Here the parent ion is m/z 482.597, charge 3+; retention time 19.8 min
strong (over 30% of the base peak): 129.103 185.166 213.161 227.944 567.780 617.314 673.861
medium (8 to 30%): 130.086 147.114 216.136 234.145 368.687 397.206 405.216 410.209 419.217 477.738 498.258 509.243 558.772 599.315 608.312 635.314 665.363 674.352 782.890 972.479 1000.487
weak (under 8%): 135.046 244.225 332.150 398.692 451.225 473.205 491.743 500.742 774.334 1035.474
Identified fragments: 147.11: y1 +K; 234.15: y2 +S; 397.21: y3 +Y; 498.26: y4 +T; 635.31: y5 +H; 1035.47: y8 +ERD; 567.78: y9++ +V; 617.31: y10++ +V; 673.86: y11++ +L; 213.16: b2 +VL; 129.10: y1-H2O; 130.09: y1-NH3; 216.14: y2-H2O; 509.24: y8-H2O++; 558.77: y9-H2O++; 608.31: y10-H2O++; 185.17: a2
Peptide: VLVVERDHTYSK [99%]
Modifications: none
Chemical formula: C64H104N18O20
Monoisotopic mass: 1444.7674 Da
Intensity explained: 64%
Cleavages seen: 9 of 11
Source protein: FAD-dependent oxidoreductase domain-containing protein 1 (Foxred1, G5AXW7)
Protein positions: 94-105
Precursor neutral mass: 1444.769 Da

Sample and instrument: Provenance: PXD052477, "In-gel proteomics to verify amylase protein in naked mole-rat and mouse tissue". The study's record names Mus musculus and Heterocephalus glaber. Recorded for this sample: extract: in-gel tryptic digest. Cleavage enzyme: trypsin. Tandem mass spectra were obtained on Orbitrap Exploris 480 by means of HCD fragmentation.